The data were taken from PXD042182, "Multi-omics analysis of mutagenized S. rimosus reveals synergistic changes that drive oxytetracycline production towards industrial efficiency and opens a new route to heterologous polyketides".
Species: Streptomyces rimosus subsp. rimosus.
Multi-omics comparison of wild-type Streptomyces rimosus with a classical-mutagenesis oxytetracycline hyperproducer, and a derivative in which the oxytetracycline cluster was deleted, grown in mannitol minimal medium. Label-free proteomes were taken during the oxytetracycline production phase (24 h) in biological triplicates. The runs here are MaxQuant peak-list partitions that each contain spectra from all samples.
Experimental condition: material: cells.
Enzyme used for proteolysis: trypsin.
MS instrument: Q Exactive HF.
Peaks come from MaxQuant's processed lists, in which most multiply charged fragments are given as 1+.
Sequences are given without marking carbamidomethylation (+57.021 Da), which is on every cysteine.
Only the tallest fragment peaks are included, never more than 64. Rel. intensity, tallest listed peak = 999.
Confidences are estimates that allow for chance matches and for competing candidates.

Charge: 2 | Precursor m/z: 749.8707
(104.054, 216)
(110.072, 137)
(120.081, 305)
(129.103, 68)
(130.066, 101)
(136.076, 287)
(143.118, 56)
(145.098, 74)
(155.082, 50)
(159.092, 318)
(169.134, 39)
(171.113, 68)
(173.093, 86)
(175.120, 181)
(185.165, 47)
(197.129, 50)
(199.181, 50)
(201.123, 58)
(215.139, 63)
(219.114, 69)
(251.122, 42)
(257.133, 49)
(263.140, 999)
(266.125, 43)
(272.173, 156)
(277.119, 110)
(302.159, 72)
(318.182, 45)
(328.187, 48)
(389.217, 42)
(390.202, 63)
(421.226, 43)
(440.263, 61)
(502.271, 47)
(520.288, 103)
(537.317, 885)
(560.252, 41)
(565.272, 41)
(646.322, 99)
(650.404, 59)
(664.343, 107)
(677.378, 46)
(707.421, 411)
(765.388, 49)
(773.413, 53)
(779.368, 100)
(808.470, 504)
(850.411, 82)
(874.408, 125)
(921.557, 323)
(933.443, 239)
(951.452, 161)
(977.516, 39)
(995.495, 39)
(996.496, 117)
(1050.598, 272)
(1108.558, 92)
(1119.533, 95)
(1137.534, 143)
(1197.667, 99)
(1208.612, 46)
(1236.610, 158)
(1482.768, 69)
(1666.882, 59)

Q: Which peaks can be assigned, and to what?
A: 263.140 = y2 +PF, 266.125 = b2 +HQ, 565.272 = b5 +GEL, 664.343 = b6 +V, 779.368 = b7 +D, 850.411 = b8 +A, 951.452 = b9 +T, 1137.534 = b10 +W, 1236.610 = b11 +V, 933.443 = b9-18, 1119.533 = b10-18, 1208.612 = a11, 328.187 = int. LVD, 110.072 = imm H, 120.081 = imm F, 159.092 = imm W

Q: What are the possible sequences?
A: HQGELVDATWVPF (0.99)

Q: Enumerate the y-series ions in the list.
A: y2.

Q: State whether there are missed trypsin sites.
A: None.

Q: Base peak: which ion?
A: The identity of the m/z 263.140 peak is y2: the last 2 residues (PF), charge 1+.